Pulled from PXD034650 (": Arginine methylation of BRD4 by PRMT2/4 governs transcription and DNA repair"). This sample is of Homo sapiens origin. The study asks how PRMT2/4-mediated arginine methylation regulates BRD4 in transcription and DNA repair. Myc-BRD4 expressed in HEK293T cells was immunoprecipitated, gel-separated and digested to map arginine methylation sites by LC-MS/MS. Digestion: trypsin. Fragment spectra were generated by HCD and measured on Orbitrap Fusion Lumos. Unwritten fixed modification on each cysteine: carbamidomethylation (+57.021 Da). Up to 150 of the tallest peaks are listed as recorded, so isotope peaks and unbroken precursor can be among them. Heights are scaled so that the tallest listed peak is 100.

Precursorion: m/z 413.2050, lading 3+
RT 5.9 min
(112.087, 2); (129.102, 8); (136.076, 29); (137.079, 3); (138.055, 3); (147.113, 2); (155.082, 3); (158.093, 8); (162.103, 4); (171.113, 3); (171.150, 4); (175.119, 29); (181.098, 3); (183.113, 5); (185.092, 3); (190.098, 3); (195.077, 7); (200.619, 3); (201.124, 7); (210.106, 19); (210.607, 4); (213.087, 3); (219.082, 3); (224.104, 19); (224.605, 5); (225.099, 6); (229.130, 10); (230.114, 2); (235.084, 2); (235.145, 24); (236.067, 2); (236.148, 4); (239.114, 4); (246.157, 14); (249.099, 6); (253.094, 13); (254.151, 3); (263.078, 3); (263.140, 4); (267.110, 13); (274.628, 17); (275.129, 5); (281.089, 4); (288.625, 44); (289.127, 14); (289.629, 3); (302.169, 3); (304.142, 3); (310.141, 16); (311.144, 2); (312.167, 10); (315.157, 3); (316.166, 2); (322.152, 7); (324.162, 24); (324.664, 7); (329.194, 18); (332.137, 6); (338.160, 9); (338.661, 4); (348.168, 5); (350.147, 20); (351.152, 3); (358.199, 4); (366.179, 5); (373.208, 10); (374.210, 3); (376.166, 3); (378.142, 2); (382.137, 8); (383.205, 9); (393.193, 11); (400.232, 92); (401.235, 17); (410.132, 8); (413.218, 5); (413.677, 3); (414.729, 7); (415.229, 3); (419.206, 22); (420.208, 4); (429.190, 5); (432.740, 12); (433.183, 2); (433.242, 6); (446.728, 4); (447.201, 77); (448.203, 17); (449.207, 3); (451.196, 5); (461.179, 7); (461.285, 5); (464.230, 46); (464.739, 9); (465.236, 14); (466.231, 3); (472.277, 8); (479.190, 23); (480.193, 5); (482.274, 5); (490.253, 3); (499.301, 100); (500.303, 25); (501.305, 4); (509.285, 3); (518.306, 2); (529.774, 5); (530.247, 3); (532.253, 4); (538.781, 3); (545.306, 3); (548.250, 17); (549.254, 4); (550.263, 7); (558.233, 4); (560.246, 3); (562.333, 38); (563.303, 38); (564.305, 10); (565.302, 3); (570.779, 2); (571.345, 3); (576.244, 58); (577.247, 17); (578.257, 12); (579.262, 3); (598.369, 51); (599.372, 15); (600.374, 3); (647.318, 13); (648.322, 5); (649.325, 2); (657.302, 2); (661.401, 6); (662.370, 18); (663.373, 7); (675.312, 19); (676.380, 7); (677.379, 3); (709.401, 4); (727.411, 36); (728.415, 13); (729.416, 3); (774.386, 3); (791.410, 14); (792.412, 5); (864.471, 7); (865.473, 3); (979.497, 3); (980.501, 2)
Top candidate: PPDHEVVAM(+15.99)AR
Probability correct: 0.99
Chemical formula: C52H84N16O17S | Error: +0.9 ppm | Share of listed intensity explained: 70% | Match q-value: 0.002 | Precursor neutral mass: 1236.593 Da | Peptide ends: one end was not made by the enzyme
Peak identities: 499.301 y5-CH4SO, 400.232 y4-CH4SO, 447.201 b4, 576.244 b5, 598.369 y6-CH4SO, 464.230 y4, 288.625 b5^2+, 563.303 y5, 727.411 y7-CH4SO, 175.119 y1, 500.303 y5-CH4SO iso1, 479.190 int PDHE, 419.206 a4, 350.147 int PDH, 675.312 b6, 224.104 b4^2+, 662.370 y6, 329.194 y3-CH4SO, 577.247 b5 iso1, 548.250 a5, 401.235 y4-CH4SO iso1, 448.203 b4 iso1, 310.141 b3, 599.372 y6-CH4SO iso1, 246.157 y2, 465.236 y4 iso1, 791.410 y7, 289.127 b5^2+ iso1, 647.318 a6, 728.415 y7-CH4SO iso1, 578.257 int PDHEV, 432.740 y8-CH4SO^2+, 393.193 y3, 564.305 y5 iso1, 229.130 y2-NH3, 464.739 y8^2+, 338.160 b6^2+, 158.093 y1-NH3, 382.137 int DHE, 864.471 y8-CH4SO, 663.373 y6 iso1, 433.242 y8-CH4SO^2+ iso1, 348.168 int HEV-H2O, 648.322 a6 iso1, 224.605 b4^2+ iso1, 366.179 int HEV, 792.412 y7 iso1, 429.190 b4-H2O, 480.193 int PDHE iso1, 549.254 a5 iso1, 558.233 b5-H2O, 420.208 a4 iso1, 532.253 b10^2+, 501.305 y5-CH4SO iso2, 338.661 b6^2+ iso1, 538.781 y10-CH4SO^2+, 979.497 y9-CH4SO, 865.473 y8-CH4SO iso1, 351.152 int PDH iso1, 289.629 b5^2+ iso2, 449.207 b4 iso2, 579.262 int PDHEV iso1, 729.416 y7-CH4SO iso2, 774.386 b7, 376.166 y3-NH3, 600.374 y6-CH4SO iso2, 311.144 b3 iso1, 657.302 b6-H2O, 649.325 a6 iso2, 980.501 y9-CH4SO iso1, 570.779 y10^2+, 112.087 imm R-NH3